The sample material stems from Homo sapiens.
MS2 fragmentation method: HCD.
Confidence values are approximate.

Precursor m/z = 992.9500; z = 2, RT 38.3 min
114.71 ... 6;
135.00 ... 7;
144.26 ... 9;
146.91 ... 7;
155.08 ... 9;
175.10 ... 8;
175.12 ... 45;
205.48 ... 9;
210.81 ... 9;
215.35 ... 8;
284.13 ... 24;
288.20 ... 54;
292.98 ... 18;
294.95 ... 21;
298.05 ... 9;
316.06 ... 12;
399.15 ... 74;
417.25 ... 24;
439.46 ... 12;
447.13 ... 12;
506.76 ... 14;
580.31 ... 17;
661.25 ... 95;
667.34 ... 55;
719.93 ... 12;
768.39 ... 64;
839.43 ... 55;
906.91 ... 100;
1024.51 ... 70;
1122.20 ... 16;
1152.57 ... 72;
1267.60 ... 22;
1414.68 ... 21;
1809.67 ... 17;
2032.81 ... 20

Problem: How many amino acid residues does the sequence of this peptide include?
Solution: Peptide length = 18 residues.

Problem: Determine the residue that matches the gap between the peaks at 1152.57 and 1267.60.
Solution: Subtraction gives 115.03, which matches the residue mass of aspartate (D) (115.03).

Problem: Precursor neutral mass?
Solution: Subtract 1.00728 from the m/z and multiply the result by 2: 1983.885 Da.

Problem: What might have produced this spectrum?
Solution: TAPGEDFDQGQATSYEIR
Chance of being right: 0.99

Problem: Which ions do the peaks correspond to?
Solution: {"155.08": "b2-H2O", "175.12": "y1", "284.13": "internal-PGE", "288.20": "y2", "399.15": "internal-PGED", "417.25": "y3", "580.31": "y4", "661.25": "internal-PGEDFD", "667.34": "y5", "768.39": "y6", "839.43": "y7", "906.91": "y16²⁺", "1024.51": "y9", "1152.57": "y10", "1267.60": "y11", "1414.68": "y12"}

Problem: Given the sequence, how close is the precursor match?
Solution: Compared with the calculated m/z (992.9478), the error amounts to +2.2 ppm.

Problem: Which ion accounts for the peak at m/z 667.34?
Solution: m/z 667.34 is assigned as y5, that is, the last 5 residues (SYEIR), charge 1+.

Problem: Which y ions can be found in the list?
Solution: y1, y2, y3, y4, y5, y6, y7, y9, y10, y11, y12 and y16.